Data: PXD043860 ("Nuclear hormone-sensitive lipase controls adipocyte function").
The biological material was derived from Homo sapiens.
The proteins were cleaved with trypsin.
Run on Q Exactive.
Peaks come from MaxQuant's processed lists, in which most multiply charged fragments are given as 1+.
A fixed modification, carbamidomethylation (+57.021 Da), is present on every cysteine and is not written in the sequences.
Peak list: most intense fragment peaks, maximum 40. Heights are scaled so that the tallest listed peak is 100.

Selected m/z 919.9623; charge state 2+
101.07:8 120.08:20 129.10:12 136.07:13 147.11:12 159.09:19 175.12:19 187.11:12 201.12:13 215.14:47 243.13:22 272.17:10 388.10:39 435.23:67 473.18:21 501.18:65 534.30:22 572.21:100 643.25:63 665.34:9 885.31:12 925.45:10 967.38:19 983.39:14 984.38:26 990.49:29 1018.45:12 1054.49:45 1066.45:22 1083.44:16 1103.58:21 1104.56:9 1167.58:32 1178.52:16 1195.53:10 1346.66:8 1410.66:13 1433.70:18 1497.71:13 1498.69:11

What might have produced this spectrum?
#1 EIVSGWLEM(+15.99)LMVYPR: almost certain

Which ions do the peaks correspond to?
136.07 immonium Y, 159.09 immonium W, 175.12 y1, 215.14 a2, 243.13 b2, 272.17 y2, 435.23 y3, 534.30 y4, 665.34 y5, 925.45 y7, 1054.49 y8, 1103.58 y9-CH4SO, 1167.58 y9, 1410.66 y11, 1497.71 y12

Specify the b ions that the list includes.
b2.

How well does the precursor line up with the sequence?
Since the calculated m/z is 919.9626, the error works out to -0.3 ppm.

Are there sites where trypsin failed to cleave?
No site was missed.